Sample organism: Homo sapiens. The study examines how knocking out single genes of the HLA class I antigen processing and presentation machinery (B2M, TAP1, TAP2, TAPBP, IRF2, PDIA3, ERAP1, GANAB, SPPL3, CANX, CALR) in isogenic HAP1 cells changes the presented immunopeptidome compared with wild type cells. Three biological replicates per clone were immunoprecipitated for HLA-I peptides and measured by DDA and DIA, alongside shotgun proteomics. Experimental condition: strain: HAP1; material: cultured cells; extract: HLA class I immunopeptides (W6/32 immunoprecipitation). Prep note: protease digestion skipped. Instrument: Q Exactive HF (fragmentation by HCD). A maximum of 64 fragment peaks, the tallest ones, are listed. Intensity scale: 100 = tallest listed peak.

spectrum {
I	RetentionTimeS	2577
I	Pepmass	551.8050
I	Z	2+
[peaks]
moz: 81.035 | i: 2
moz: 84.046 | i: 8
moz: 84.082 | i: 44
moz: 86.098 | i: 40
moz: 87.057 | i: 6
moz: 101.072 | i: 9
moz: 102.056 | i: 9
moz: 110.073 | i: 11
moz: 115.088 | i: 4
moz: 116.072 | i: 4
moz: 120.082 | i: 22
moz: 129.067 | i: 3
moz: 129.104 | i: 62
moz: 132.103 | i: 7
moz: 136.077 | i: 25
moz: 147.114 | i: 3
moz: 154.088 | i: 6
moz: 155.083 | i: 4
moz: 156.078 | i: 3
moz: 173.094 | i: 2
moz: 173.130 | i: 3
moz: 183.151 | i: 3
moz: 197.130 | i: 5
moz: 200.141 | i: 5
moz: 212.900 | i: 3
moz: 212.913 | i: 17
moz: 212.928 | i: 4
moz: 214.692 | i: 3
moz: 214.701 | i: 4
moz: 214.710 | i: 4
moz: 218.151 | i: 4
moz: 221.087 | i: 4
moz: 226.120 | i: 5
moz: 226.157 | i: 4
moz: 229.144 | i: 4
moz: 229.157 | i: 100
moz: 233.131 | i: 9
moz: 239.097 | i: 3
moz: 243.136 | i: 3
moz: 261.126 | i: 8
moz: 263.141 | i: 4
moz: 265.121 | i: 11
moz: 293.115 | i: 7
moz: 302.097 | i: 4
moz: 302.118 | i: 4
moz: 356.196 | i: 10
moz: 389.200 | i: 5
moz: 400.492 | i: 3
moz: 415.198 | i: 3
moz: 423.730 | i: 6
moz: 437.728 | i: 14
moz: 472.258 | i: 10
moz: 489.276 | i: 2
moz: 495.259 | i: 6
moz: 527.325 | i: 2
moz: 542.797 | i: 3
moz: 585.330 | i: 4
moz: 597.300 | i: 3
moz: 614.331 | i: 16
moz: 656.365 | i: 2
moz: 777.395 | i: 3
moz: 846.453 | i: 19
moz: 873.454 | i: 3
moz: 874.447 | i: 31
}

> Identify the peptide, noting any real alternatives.
REEAKPYPL, probability 0.98

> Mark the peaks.
- y(1), 132.10
- y(2), 229.16
- y(4), 489.28
- b(3), 415.20
- b(5), 614.33
- b(6)^2+, 356.20
- b(7), 874.45
- b(7)^2+, 437.73
- b(5)-17, 597.30
- a(7), 846.45
- parent-18^2+, 542.80
- imm E-18, 84.05
- imm K-17, 84.08
- imm L/I, 86.10
- imm E, 102.06
- imm Y, 136.08

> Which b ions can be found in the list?
b3, b5, b6 and b7.

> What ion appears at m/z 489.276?
For m/z 489.276, the assignment is y(4): the last 4 residues (PYPL), charge 1+.

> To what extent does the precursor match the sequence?
Since the calculated m/z is 551.7982, the error works out to +12.3 ppm.

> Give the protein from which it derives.
Tyrosine-protein kinase Mer (MERTK, Q12866), residues 26 to 34.